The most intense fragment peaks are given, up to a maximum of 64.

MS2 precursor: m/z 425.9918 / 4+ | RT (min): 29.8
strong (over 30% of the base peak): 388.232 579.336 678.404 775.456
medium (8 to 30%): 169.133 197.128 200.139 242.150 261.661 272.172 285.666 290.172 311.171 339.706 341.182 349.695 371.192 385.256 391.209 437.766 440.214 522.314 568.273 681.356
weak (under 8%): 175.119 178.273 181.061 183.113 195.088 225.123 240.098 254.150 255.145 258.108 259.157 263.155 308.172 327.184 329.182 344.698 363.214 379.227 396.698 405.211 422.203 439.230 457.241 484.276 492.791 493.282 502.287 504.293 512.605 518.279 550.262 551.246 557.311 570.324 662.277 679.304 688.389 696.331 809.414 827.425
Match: IQELSQQVPVGHIPR - 0.99
Chemical formula: C75H125N23O22; Theoretical neutral mass: 1699.9370 Da; Precursor error: +0.7 ppm; Cleavages seen: 11 of 14; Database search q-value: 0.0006; Source protein: DNA replication licensing factor MCM7 (MCM7, P38132); Protein positions: 315-329; Species: Saccharomyces cerevisiae; Order not shown by the fragments: I1-Q2, S5-Q7
Ion assignments: VP-CO internal = 169.13, y1 = 175.12, GH internal = 195.09, VP internal = 197.13, b2-NH3 = 225.12, QE-H2O internal = 240.10, b2 = 242.15, PVG internal = 254.15, y2-NH3 = 255.15, QE internal = 258.11, y7(3+) = 259.16, y4(2+) = 261.66, y2 = 272.17, y5(2+) = 290.17, GHI internal = 308.17, LSQ-H2O internal = 311.17, LSQ internal = 329.18, y6(2+) = 339.71, b3 = 371.19, y3 = 385.26, y7(2+) = 388.23, PVGH internal = 391.21, y8(2+) = 437.77, LSQQ internal = 457.24, b4 = 484.28, y9-NH3(2+) = 493.28, PVGHI internal = 504.29, y4 = 522.31, y10-NH3(2+) = 557.31, y5 = 579.34, y6 = 678.40, b6-H2O = 681.36, y7 = 775.46, b7-H2O = 809.41, b7 = 827.43

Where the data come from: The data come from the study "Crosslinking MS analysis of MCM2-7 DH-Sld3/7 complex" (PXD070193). Species sampled: Saccharomyces cerevisiae. Cleavage enzyme: trypsin. The data come from Orbitrap Fusion Lumos.